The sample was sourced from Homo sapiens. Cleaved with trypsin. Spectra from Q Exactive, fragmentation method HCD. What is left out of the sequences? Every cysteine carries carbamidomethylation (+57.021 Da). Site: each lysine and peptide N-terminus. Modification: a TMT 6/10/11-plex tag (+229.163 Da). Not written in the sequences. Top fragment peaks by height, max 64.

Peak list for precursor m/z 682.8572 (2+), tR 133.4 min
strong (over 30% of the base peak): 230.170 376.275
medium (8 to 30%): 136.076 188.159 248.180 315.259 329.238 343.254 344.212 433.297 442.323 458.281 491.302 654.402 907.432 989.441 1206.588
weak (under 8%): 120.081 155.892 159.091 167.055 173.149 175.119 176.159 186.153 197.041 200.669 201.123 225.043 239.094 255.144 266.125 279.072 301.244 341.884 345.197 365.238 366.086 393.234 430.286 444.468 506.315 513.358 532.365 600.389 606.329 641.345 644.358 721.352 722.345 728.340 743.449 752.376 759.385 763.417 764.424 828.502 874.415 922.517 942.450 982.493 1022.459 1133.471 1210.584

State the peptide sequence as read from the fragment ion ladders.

Since the precursor at m/z 682.8572 has charge 2+, its neutral mass is 1363.700 Da.

y ladder from the C-terminus, baseline water + proton = 19.018:
y1 376.275: +357.257 = K(+229.16)
y2 491.302: +115.027 = D
y3 606.329: +115.027 = D
y4 721.352: +115.023 = D
y5 907.432: +186.080 = W
y6 1022.459: +115.027 = D
MH+ minus the last y ion: 342.25 = L/I with the terminal +229.16

b ladder as read from the N-terminus, with a proton (1.007) as the base:
b1 343.254: +342.247 = L/I with the terminal +229.16
b2 458.281: +115.027 = D
b3 644.358: +186.077 = W
b4 759.385: +115.027 = D
b5 874.415: +115.030 = D
b6 989.441: +115.026 = D
Subtracting water and the last b ion from MH+: 357.26 = K(+229.16)

Answer: the peptide is IDWDDDK, with calculated mass 1363.703 Da. The masses do not tell L from I, so that choice is not read from the ladders.

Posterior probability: 99%
Explained peaks:
y1	376.275
y2	491.302
y3	606.329
y4	721.352
y5	907.432
y6	1022.459
b1	343.254
b2	458.281
b3	644.358
b4	759.385
b5	874.415
b6	989.441
a1	315.259
a2	430.286
immonium W	159.091
intact tag	230.170